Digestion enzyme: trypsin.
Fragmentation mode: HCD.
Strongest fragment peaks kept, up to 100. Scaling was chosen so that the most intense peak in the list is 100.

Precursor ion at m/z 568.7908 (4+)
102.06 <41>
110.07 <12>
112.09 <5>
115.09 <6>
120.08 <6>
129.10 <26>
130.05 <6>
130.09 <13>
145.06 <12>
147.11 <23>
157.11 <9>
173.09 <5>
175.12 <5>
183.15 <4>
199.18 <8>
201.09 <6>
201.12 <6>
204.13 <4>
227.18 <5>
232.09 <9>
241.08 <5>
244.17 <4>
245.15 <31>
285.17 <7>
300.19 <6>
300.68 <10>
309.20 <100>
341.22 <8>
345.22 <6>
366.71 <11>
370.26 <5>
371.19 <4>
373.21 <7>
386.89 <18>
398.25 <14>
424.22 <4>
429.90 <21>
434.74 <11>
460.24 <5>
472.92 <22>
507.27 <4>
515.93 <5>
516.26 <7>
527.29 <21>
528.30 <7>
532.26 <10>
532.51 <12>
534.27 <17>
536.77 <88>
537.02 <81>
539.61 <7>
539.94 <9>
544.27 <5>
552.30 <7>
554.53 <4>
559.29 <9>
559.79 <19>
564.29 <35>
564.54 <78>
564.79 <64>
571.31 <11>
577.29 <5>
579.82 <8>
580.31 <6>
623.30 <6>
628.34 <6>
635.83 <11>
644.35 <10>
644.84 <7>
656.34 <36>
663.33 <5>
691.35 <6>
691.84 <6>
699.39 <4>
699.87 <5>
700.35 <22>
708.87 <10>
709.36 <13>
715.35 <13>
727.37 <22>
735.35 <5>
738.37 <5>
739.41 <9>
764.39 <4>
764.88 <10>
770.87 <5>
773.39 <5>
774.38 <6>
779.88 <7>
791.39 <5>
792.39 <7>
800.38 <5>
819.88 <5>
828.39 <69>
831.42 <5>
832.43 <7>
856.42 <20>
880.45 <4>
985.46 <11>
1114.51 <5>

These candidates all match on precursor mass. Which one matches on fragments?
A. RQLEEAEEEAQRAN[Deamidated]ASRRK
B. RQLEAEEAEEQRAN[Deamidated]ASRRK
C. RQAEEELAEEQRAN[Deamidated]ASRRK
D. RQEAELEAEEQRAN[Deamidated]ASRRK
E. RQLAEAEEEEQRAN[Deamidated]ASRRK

Answer: A
Per candidate, the matched b and y ions number 24 for A, 18 for B, 13 for C, 16 for D and 11 for E.

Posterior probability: 0.98
Peak identities: 309.20 (y5^2+); 564.54 (precursor-17^4+); 828.39 (b14^2+); 564.79 (precursor-17^4+ isotope); 102.06 (imm E); 656.34 (b5); 564.29 (precursor-18^4+); 129.10 (y1-18); 147.11 (y1); 472.92 (y12^3+); 727.37 (b6); 700.35 (y12-17^2+); 527.29 (b4); 429.90 (y11^3+); 856.42 (b7); 386.89 (y10^3+); 398.25 (b3); 130.09 (y1-17); 366.71 (y6^2+); 985.46 (b8); 635.83 (y11-17^2+); 571.31 (y10-17^2+); 708.87 (y12^2+); 764.88 (y13-17^2+); 300.68 (y5-17^2+); 644.35 (y11^2+); 539.94 (y14^3+ isotope); 579.82 (y10^2+); 516.26 (y13^3+ isotope); 285.17 (b2); 539.61 (y14^3+); 300.19 (y5-18^2+); 628.34 (a5); 201.09 (int(EA)); 699.87 (y12-18^2+); 515.93 (y13^3+); 1114.51 (b9); 773.39 (y13^2+); 663.33 (y17^3+); 173.09 (int(EA-28)); 735.35 (b12^2+); 770.87 (b13^2+); 112.09 (imm R-17); 370.26 (a3); 819.88 (b14-17^2+); 371.19 (int(QLE))